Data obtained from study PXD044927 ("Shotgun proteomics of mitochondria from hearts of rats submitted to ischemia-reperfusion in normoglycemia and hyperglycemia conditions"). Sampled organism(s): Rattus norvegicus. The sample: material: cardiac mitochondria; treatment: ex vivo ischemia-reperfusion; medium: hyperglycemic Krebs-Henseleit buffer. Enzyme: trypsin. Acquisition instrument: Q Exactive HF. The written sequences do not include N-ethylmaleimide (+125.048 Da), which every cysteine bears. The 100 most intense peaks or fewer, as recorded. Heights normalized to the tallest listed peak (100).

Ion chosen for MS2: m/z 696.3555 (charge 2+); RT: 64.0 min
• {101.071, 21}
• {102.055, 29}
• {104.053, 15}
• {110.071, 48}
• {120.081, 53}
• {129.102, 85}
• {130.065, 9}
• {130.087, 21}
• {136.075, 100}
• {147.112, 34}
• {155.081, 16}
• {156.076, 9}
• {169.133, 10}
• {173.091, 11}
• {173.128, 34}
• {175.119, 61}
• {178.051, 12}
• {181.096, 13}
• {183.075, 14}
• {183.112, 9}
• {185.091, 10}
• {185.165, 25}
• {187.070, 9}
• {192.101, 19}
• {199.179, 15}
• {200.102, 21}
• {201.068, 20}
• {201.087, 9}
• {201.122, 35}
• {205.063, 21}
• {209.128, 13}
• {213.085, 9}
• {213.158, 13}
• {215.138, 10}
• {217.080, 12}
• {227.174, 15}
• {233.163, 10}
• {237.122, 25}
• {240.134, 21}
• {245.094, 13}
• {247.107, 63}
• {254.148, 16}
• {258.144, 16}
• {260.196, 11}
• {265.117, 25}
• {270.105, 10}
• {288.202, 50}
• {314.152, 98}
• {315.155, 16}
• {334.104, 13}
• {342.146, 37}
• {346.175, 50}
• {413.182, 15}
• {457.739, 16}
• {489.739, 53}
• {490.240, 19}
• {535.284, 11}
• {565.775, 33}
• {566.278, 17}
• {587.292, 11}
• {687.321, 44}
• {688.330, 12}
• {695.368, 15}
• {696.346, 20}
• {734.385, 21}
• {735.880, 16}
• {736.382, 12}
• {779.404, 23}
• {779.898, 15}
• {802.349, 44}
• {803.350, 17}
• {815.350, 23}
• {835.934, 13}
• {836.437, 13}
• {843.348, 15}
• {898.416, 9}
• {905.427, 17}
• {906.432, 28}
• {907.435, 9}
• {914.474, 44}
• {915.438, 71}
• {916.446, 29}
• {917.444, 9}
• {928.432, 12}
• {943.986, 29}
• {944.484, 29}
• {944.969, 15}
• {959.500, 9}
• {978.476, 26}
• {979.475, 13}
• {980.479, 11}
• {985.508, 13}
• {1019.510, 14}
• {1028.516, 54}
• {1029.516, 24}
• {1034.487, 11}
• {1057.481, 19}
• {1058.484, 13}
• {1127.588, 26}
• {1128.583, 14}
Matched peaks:
175.119: y1 +R
687.321: y5
802.349: y6 +D
915.438: y7 +L
1028.516: y8 +I
1127.588: y9 +V
265.117: b2 +YT
247.107: b2-H2O
346.175: b3-H2O
237.122: a2
696.346: precursor^2
136.075: immonium Y
688.330: y5 M+1
803.350: y6 M+1
916.446: y7 M+1
917.444: y7 M+2
1029.516: y8 M+1
1128.583: y9 M+1
Suggested sequence: YTVILDNAVCR
How sure: secure, 99%
Mods: only the fixed ones; Formula: C61H98N16O19S; Intensity explained: 29%; Bonds covered: 6 of 10; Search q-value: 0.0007; Taxon: Rattus norvegicus; Residues the ladder does not order: Y1-T2, N7-C10